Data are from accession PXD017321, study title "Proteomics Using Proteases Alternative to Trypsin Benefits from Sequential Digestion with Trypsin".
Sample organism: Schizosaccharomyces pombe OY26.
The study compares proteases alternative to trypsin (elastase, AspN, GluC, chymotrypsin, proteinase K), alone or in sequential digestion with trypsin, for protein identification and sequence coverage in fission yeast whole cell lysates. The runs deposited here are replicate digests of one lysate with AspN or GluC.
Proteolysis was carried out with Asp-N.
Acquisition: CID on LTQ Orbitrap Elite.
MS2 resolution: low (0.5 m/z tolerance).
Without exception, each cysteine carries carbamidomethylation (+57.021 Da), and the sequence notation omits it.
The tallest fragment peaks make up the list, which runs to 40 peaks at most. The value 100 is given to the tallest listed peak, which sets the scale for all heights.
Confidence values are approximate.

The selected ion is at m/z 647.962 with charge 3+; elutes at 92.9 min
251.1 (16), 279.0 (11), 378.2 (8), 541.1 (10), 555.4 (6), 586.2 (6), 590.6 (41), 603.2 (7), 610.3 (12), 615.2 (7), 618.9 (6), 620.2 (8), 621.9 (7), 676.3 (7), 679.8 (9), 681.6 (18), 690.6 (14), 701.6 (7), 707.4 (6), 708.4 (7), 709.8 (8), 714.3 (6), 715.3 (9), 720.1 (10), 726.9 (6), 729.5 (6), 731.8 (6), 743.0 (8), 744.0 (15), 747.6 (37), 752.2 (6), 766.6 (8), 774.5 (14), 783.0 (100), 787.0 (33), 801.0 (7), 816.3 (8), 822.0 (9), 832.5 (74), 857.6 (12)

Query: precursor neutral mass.
Multiplying (m/z − 1.00728) by 3 gives a neutral mass of 1940.864 Da.

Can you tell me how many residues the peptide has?
Its length is 17 residues.

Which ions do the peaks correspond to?
y6 615.2, y7 +H 752.2, y12²⁺ 690.6, y13²⁺ +N 747.6, y14²⁺ +A 783.0, y15²⁺ +V 832.5, b2 +DY 279.0, b3 +V 378.2, b6 +ANL 676.3, a2 or y4²⁺ 251.1, y10²⁺ or y5-NH3 541.1

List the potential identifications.
1. DYVANLWTNLHGGHTDE | near certain

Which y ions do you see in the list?
y6, y7, y12, y13, y14 and y15.

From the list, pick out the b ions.
b2, b3 and b6.

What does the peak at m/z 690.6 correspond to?
Assignment for m/z 690.6: y12²⁺, i.e. the last 12 residues (LWTNLHGGHTDE), charge 2+.

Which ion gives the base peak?
m/z 783.0 is identified as y14²⁺, representing the last 14 residues (ANLWTNLHGGHTDE), charge 2+.